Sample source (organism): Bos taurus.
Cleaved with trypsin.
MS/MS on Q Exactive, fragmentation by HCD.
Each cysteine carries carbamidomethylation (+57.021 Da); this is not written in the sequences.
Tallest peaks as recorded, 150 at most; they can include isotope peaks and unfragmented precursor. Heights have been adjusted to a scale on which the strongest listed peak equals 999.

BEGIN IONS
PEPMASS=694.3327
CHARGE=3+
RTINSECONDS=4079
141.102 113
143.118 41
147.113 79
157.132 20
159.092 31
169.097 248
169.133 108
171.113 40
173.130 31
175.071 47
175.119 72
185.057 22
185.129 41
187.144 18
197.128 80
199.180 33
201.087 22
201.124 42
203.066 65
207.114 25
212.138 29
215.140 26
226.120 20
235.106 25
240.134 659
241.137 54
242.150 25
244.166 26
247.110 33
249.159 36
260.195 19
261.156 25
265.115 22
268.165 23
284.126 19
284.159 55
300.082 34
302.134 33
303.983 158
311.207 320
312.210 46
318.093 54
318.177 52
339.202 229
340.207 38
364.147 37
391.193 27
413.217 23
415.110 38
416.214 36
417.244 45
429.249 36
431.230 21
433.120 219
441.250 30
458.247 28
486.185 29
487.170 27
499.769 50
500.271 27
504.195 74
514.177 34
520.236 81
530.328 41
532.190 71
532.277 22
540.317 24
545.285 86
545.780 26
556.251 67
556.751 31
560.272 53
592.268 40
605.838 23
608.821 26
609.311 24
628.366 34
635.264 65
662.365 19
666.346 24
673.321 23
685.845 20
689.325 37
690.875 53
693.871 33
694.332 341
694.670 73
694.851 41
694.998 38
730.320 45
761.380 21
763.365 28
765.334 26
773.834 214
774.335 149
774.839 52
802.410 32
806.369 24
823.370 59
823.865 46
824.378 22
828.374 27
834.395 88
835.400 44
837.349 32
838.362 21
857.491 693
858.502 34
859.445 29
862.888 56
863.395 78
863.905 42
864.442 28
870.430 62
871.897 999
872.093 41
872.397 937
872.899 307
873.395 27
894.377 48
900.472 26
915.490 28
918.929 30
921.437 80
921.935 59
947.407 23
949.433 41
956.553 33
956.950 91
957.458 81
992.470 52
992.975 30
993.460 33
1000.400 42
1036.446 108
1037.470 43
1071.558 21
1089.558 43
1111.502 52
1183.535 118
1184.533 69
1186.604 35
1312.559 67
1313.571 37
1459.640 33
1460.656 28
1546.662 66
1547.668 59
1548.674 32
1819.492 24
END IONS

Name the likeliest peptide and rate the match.
PAAVPVSFEFSDAKDESER
Conf.: confident

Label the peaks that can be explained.
ion	m/z
a_2	141.10
internal AV-CO	143.12
b_2	169.10
internal VP-CO	169.13
internal AV	171.11
internal SD-CO	175.07
y_1	175.12
internal SD-H2O	185.06
internal VP	197.13
internal SD	203.07
internal SF-CO	207.11
a_3	212.14
internal SF	235.11
b_3	240.13
b_3 isotope	241.14
internal AAV	242.15
internal AVP	268.17
internal PVS	284.16
a_4	311.21
a_4 isotope	312.21
b_4	339.20
b_4 isotope	340.21
internal SFE	364.15
y_3	391.19
internal PVSF	431.23
y_4	520.24
internal PVSFE	560.27
y_10 2+	592.27
y_5	635.26
parent 3+	694.33
parent 3+ isotope	694.67
y_12 2+	730.32
y_6	763.37
y_13 2+	773.83
y_13 2+ isotope	774.34
y_13 2+ 2nd isotope	774.84
y_14 2+	823.37
y_14 2+ isotope	823.87
y_7	834.40
y_7 isotope	835.40
y_15-H2O 2+	862.89
y_15-NH3 2+	863.40
y_15 2+	871.90
y_15 2+ isotope	872.40
y_15 2+ 2nd isotope	872.90
y_15 2+ 3rd isotope	873.40
y_16 2+	921.44
y_16 2+ isotope	921.94
y_8	949.43
y_17 2+	956.95
y_17 2+ isotope	957.46
y_18 2+	992.47
y_18 2+ isotope	992.98
y_9	1036.45
y_10	1183.54
y_10 isotope	1184.53
y_11	1312.56
y_11 isotope	1313.57
y_12	1459.64
y_12 isotope	1460.66
y_13	1546.66
y_13 isotope	1547.67
y_13 2nd isotope	1548.67